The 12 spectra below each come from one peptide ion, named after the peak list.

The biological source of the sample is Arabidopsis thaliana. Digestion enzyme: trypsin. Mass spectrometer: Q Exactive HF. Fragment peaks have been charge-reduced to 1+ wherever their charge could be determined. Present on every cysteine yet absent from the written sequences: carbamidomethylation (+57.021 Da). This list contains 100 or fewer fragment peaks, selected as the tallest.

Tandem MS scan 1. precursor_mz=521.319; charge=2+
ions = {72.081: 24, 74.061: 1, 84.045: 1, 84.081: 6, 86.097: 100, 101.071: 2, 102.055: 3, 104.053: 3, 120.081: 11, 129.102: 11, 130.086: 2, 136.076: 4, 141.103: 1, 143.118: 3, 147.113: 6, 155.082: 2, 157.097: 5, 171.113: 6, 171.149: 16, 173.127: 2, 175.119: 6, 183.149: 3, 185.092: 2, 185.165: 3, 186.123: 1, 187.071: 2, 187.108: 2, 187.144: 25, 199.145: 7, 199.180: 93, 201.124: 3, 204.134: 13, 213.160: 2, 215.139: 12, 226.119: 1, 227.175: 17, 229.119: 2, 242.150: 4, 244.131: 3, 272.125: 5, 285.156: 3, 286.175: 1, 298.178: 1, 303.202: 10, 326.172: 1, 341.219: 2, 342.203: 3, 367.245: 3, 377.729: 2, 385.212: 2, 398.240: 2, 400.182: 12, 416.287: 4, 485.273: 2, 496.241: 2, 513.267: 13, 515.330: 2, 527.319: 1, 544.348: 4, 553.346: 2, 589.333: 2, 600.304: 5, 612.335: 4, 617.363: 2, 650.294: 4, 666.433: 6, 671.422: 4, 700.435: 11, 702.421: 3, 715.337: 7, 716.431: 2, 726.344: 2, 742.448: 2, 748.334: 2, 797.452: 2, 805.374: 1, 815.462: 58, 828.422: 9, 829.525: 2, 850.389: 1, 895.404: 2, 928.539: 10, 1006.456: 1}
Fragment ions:
L/I immonium: 86.097
a2: 199.180
y8: 815.462
V immonium: 72.081
b2: 227.175
y2: 204.134
internal DGVQ: 400.182
y1-H2O: 129.102
y7: 700.435
y3: 303.202
y9: 928.539
y1: 147.113
K-NH3 immonium: 84.081
internal DGV: 272.125
internal GV: 157.097
y4: 416.287
y5: 544.348
internal QI: 242.150
b3: 342.203
internal GVQ: 285.156
internal IV-CO: 185.165
internal ID-CO: 201.124
y1-NH3: 130.086
internal VQI: 341.219
internal GVQI: 398.240
internal ID: 229.119
Q immonium: 101.071
y2-NH3: 187.108
y8-H2O: 797.452
internal IV: 213.160
y3-NH3: 286.175
y2-H2O: 186.123
Q-NH3 immonium: 84.045
y5-NH3: 527.319
Top hit: LIDGVQIVGK
Confidence in the match: 0.99
Share of listed intensity explained: 67%; Order taken from the database: G4-V5

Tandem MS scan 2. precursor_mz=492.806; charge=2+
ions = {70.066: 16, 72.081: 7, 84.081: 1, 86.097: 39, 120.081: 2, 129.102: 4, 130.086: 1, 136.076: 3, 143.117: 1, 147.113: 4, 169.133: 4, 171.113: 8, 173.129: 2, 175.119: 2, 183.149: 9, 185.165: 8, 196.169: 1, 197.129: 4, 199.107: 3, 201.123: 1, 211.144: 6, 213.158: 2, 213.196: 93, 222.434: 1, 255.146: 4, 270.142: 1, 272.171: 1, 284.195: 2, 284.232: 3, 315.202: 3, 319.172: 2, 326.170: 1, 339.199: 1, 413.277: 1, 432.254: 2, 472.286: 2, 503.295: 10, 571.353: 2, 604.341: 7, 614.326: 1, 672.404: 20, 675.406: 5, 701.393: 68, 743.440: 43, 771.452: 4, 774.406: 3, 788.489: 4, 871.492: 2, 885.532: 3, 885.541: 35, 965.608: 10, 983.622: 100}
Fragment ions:
L/I immonium: 86.097
y8: 885.541
P immonium: 70.066
V immonium: 72.081
y6: 675.406
y1: 147.113
b2: 197.129
y7: 788.489
a2: 169.133
y1-H2O: 129.102
K-NH3 immonium: 84.081
y1-NH3: 130.086
Top hit: VPLQSLSIK
Confidence in the match: 0.95
Share of listed intensity explained: 22%; Order taken from the database: Q4-I8

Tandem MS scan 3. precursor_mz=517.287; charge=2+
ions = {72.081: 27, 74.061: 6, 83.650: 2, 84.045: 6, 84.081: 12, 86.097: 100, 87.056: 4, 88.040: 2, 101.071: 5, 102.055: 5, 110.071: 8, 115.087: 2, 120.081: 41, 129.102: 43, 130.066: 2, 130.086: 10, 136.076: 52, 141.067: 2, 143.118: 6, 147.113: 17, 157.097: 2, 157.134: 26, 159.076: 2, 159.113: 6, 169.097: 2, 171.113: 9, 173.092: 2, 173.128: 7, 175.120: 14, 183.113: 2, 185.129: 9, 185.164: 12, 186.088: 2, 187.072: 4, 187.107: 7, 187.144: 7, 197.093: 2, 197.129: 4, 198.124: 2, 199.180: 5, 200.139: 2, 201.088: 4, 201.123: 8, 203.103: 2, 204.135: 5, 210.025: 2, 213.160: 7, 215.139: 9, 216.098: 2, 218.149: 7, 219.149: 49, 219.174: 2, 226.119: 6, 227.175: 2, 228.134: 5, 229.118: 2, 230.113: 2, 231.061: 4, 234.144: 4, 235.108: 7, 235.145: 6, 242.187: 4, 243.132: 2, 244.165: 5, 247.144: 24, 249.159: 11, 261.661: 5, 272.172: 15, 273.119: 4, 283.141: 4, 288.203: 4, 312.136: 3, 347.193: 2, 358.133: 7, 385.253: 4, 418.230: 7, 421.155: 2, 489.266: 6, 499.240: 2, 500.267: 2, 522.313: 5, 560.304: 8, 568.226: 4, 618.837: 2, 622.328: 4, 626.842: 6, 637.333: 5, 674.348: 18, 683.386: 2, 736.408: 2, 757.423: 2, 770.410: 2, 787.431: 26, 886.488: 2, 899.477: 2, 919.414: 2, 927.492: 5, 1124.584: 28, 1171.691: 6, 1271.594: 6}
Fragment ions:
L/I immonium: 86.097
a2: 219.149
y1-H2O: 129.102
F immonium: 120.081
V immonium: 72.081
y8: 787.431
b2: 247.144
y7: 674.348
y1: 147.113
K-NH3 immonium: 84.081
internal VI-CO: 185.164
y1-NH3: 130.086
y2-NH3: 201.123
y6: 560.304
y2: 218.149
internal VI: 213.160
y4: 418.230
E-H2O immonium: 84.045
y5: 489.266
E immonium: 102.055
internal IN: 228.134
N immonium: 87.056
internal AE: 201.088
y2-H2O: 200.139
internal NA: 186.088
y8-NH3: 770.410
internal AE-CO: 173.092
y3: 347.193
Top hit: FVINAAAEAK
Confidence in the match: 0.99
Share of listed intensity explained: 53%; Order taken from the database: F1-V2

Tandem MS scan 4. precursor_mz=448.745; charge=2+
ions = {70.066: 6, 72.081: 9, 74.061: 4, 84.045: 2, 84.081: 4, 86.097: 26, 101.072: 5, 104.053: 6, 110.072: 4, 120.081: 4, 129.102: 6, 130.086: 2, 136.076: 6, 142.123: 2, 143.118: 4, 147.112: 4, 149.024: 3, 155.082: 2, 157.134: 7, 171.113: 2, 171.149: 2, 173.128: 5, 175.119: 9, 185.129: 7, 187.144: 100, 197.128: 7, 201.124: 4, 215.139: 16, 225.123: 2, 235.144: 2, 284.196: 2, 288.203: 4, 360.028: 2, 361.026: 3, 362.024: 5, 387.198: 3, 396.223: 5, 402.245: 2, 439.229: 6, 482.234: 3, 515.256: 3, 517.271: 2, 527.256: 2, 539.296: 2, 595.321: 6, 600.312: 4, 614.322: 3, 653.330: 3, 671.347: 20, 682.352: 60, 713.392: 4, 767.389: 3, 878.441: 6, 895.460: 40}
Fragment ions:
a2: 187.144
y6: 682.352
L/I immonium: 86.097
b2: 215.139
V immonium: 72.081
y1: 175.119
b2-H2O: 197.128
y3: 439.229
Y immonium: 136.076
y5: 595.321
internal IS-CO: 173.128
internal IS: 201.124
a1: 74.061
Top hit: TISGVTYR
Confidence in the match: 0.85
Other possibilities: another sequence or form, 0.15
Share of listed intensity explained: 58%; Order taken from the database: T1-I2, G4-V5, T6-Y7

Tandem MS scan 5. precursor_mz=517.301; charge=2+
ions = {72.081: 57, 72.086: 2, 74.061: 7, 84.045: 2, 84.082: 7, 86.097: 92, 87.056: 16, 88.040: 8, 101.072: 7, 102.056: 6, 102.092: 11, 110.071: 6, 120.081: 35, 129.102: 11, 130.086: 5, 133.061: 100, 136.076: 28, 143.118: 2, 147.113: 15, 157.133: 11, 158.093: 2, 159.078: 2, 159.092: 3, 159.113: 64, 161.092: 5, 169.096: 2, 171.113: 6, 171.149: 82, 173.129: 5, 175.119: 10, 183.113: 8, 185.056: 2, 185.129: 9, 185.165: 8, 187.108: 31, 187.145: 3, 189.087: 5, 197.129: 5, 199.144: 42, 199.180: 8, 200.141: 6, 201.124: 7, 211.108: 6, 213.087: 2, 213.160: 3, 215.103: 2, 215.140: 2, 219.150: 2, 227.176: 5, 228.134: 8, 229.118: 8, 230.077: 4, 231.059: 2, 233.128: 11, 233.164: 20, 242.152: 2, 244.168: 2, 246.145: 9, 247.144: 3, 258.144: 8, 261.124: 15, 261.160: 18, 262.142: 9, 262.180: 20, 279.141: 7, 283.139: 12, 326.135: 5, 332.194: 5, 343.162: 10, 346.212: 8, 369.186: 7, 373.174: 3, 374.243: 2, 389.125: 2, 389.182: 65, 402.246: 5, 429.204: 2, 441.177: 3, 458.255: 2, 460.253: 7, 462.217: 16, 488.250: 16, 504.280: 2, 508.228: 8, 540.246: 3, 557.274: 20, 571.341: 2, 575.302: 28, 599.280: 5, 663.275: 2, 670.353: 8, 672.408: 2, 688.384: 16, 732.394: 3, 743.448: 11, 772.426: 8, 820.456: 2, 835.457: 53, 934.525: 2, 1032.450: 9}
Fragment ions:
L/I immonium: 86.097
a2: 171.149
V immonium: 72.081
y7: 835.457
b2: 199.144
F immonium: 120.081
y5: 575.302
y4: 462.217
y6: 688.384
y1: 147.113
y1-H2O: 129.102
y2: 262.142
D immonium: 88.040
b3: 346.212
K-NH3 immonium: 84.082
E immonium: 102.056
y1-NH3: 130.086
y3-H2O: 373.174
y8: 934.525
internal FLL: 374.243
E-H2O immonium: 84.045
Top hit: VVFLLAEDK
Confidence in the match: 0.99
Share of listed intensity explained: 39%; Order taken from the database: A6-E7

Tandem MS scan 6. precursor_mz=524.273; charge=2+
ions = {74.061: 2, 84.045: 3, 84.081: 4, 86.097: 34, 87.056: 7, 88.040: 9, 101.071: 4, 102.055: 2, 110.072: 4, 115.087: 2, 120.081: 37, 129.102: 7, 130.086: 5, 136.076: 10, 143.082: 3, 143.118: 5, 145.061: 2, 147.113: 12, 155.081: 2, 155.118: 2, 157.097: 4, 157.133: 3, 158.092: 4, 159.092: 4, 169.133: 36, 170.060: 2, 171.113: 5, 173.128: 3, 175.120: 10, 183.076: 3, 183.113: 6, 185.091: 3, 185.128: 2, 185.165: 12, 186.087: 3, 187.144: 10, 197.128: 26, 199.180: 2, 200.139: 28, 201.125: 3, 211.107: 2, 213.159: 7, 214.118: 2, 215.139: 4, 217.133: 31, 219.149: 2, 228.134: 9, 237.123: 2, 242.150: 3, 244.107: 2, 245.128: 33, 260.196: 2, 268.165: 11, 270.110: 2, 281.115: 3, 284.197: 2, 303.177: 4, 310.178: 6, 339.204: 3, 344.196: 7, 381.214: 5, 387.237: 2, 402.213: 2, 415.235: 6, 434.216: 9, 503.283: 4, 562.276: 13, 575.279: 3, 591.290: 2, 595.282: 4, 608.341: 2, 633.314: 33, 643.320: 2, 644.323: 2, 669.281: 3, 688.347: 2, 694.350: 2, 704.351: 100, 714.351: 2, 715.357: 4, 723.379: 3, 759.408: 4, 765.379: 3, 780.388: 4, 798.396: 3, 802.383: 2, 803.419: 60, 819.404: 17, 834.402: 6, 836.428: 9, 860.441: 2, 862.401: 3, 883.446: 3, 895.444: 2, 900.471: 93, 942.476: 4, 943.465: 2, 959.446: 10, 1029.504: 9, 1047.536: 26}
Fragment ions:
y6: 704.351
y8: 900.471
y7: 803.419
F immonium: 120.081
internal PV-CO: 169.133
y5: 633.314
b2: 245.128
a2: 217.133
internal PV: 197.128
parent: 1047.536
y4: 562.276
internal PVA: 268.165
y1: 175.120
y3: 434.216
b3: 344.196
b4: 415.235
internal VA: 171.113
internal VA-CO: 143.118
y1-NH3: 158.092
Q immonium: 101.071
y2: 303.177
internal PVAA: 339.204
internal AA: 143.082
internal VAA: 242.150
y8-NH3: 883.446
Q-NH3 immonium: 84.045
internal AA-CO: 115.087
a4: 387.237
y7^2: 402.213
Top hit: FPVAAQMQR
Confidence in the match: 0.99
Share of listed intensity explained: 62%; Order taken from the database: none

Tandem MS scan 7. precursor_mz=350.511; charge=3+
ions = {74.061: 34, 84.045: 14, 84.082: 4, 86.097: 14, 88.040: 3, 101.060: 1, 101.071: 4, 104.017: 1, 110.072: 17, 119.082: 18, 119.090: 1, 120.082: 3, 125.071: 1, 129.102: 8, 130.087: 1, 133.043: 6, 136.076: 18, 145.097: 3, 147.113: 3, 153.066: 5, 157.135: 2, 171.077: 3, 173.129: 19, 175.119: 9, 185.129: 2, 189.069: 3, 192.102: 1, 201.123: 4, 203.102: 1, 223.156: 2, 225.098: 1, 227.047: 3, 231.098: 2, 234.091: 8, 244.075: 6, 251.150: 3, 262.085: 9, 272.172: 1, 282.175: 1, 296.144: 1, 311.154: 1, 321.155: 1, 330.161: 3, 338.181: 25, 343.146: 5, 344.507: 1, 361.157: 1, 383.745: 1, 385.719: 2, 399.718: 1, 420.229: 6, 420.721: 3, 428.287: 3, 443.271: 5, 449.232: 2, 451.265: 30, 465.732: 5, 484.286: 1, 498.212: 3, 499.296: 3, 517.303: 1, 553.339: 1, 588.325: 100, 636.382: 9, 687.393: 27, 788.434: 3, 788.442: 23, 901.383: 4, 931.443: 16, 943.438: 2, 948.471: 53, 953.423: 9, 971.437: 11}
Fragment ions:
y4: 588.325
y7: 948.471
a1: 74.061
y3: 451.265
y5: 687.393
y2: 338.181
y6: 788.442
internal TV-CO: 173.129
Y immonium: 136.076
H immonium: 110.072
y7-NH3: 931.443
L/I immonium: 86.097
b2: 262.085
y1: 175.119
a2: 234.091
b2-H2O: 244.075
C(cam) immonium: 133.043
internal CTV-H2O: 343.146
y7-H2O^2: 465.732
internal TV: 201.123
internal HI: 251.150
internal CTVH: 498.212
y6-H2O^2: 385.719
internal HI-CO: 223.156
parent-H2O^3: 344.507
y2-NH3: 321.155
internal CTV: 361.157
Top hit: TCTVHIYR
Confidence in the match: 0.99
Share of listed intensity explained: 73%; Order taken from the database: none

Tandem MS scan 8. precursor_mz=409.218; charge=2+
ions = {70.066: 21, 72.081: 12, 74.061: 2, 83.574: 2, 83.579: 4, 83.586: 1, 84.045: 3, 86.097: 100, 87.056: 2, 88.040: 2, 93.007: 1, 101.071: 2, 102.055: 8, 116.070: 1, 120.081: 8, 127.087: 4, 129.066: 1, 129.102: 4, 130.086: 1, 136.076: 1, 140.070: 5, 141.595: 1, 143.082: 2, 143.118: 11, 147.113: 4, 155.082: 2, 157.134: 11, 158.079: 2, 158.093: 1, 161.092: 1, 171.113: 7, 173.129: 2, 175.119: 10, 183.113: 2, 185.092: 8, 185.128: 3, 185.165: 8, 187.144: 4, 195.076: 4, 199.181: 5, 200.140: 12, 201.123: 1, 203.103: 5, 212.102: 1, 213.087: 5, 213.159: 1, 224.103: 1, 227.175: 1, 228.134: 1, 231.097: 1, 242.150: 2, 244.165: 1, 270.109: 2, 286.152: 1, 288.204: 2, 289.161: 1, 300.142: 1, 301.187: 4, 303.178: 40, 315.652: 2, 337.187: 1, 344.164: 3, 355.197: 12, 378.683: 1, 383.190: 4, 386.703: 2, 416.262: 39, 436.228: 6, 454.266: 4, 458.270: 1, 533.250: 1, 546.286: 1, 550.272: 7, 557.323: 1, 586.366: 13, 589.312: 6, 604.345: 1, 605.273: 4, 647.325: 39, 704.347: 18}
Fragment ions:
L/I immonium: 86.097
y5: 647.325
P immonium: 70.066
y6: 704.347
a2: 143.118
y1: 175.119
F immonium: 120.081
y4: 550.272
b2: 171.113
y3: 436.228
internal GP-CO: 127.087
y6-NH3^2: 344.164
N immonium: 87.056
y5-NH3^2: 315.652
internal GP: 155.082
y2: 289.161
internal PN: 212.102
y4-NH3: 533.250
y1-NH3: 158.093
Top hit: LGPNFNR
Confidence in the match: 0.99
Share of listed intensity explained: 47%; Order taken from the database: none

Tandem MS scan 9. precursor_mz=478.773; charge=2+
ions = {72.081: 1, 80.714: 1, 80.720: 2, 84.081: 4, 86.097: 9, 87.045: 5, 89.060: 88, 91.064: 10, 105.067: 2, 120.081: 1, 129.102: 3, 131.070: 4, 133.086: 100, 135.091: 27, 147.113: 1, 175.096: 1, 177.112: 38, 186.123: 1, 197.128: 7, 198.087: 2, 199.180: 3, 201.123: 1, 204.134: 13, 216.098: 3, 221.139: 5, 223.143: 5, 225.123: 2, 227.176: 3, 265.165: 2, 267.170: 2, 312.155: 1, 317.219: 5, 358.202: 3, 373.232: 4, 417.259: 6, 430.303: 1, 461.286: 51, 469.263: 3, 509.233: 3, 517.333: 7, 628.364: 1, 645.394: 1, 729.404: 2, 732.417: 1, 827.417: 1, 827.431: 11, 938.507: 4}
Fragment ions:
y2: 204.134
L/I immonium: 86.097
y5: 517.333
a2: 197.128
y3: 317.219
K-NH3 immonium: 84.081
y7-NH3^2: 358.202
y1-H2O: 129.102
b5-H2O: 509.233
b2: 225.123
y7: 732.417
y4: 430.303
y6-NH3: 628.364
y1: 147.113
y6: 645.394
b3: 312.155
y2-H2O: 186.123
Top hit: (-17.03)-QLSQSLLGK
Confidence in the match: 0.90
Share of listed intensity explained: 14%; Order taken from the database: Q1-L2

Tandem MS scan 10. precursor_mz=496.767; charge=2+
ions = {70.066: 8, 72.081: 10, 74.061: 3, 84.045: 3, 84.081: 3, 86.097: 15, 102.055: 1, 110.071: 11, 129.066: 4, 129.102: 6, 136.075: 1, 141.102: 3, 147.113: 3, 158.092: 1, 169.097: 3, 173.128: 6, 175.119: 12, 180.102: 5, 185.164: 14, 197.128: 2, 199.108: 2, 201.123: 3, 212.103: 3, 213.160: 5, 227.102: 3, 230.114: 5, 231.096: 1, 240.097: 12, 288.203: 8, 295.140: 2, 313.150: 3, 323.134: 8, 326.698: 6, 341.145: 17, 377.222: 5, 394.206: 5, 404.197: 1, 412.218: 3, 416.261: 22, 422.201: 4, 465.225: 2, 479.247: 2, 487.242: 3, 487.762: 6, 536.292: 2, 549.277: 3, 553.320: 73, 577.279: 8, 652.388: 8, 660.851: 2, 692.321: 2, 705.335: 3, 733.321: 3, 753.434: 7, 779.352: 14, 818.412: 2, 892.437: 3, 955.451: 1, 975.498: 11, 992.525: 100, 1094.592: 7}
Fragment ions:
parent: 992.525
y4: 553.320
y3: 416.261
b3: 341.145
L/I immonium: 86.097
y1: 175.119
b2: 240.097
H immonium: 110.071
V immonium: 72.081
y2: 288.203
b3-H2O: 323.134
y5: 652.388
y6: 753.434
parent-H2O^2: 487.762
internal TV-CO: 173.128
y5^2: 326.698
y6^2: 377.222
internal QT: 230.114
b4-H2O: 422.201
a1: 84.045
a2: 212.103
b6: 705.335
T immonium: 74.061
a3: 313.150
internal TV: 201.123
y4-NH3: 536.292
b7: 818.412
y1-NH3: 158.092
Top hit: (-17.03)-QQTVHQLR
Confidence in the match: 0.99
Share of listed intensity explained: 73%; Order taken from the database: Q1-Q2

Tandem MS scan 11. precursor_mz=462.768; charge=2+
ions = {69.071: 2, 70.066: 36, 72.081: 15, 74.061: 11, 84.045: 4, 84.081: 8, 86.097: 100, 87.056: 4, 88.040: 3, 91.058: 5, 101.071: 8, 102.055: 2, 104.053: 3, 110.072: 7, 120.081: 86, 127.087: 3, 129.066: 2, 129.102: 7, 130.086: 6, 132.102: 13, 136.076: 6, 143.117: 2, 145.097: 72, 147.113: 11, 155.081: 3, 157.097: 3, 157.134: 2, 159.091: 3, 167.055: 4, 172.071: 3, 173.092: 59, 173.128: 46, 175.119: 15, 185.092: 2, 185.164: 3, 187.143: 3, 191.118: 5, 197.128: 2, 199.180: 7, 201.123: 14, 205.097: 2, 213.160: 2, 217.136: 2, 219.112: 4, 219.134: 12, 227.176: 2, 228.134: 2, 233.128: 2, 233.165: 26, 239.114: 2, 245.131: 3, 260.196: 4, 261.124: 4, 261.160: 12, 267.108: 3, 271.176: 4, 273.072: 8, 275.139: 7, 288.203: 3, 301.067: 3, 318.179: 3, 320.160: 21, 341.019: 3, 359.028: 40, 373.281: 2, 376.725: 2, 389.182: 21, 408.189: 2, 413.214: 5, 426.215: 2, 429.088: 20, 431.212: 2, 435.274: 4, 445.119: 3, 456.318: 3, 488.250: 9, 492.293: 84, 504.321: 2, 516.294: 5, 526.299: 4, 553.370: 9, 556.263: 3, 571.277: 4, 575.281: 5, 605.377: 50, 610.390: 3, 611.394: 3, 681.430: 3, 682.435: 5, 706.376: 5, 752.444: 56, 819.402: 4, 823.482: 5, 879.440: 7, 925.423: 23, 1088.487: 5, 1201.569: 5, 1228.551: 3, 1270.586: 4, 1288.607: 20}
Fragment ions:
L/I immonium: 86.097
F immonium: 120.081
y4: 492.293
a2: 145.097
b2: 173.092
y6: 752.444
y5: 605.377
internal FL-CO: 233.165
b3: 320.160
y1: 175.119
internal FL: 261.160
a1: 74.061
y7: 823.482
internal AF-CO: 191.118
y3: 435.274
internal AF: 219.112
y2-NH3: 271.176
internal FLG: 318.179
b2-H2O: 155.081
y2: 288.203
y6^2: 376.725
internal GF: 205.097
Top hit: TAFLGFLR
Confidence in the match: 0.99
Share of listed intensity explained: 54%; Order taken from the database: none

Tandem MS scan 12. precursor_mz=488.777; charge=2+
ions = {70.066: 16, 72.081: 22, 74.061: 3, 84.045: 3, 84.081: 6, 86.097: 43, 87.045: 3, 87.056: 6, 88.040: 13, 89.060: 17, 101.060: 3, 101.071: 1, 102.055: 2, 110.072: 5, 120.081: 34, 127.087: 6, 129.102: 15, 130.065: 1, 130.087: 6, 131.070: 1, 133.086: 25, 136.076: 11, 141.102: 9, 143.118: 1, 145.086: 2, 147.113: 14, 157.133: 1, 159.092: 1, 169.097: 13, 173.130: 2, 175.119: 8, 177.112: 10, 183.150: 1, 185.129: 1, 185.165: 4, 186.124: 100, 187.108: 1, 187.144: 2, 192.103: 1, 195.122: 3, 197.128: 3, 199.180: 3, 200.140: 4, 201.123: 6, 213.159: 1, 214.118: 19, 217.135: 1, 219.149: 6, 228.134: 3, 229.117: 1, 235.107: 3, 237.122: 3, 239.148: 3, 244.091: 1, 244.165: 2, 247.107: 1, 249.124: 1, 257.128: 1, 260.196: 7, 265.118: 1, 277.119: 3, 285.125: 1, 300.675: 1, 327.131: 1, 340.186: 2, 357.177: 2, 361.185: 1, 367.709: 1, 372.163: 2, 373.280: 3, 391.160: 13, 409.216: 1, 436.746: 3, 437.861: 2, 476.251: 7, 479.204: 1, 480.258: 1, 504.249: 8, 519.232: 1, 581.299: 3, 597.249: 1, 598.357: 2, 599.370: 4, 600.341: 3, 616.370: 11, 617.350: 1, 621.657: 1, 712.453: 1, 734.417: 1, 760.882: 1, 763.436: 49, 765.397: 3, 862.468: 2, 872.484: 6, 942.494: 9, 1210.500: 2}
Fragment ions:
a2: 186.124
y6: 763.436
L/I immonium: 86.097
F immonium: 120.081
V immonium: 72.081
b2: 214.118
y1-H2O: 129.102
y1: 147.113
internal FEN: 391.160
y5: 616.370
internal FENI: 504.249
y2: 260.196
K-NH3 immonium: 84.081
y1-NH3: 130.087
a1: 87.056
internal NI-CO: 200.140
internal FE: 277.119
internal NI: 228.134
E-H2O immonium: 84.045
y3: 373.280
E immonium: 102.055
y4^2: 244.165
internal ENI: 357.177
y5-H2O: 598.357
internal EN: 244.091
internal FE-CO: 249.124
b3: 361.185
parent-NH3^2: 480.258
Top hit: NVFENILK
Confidence in the match: 0.98
Share of listed intensity explained: 59%; Order taken from the database: N1-V2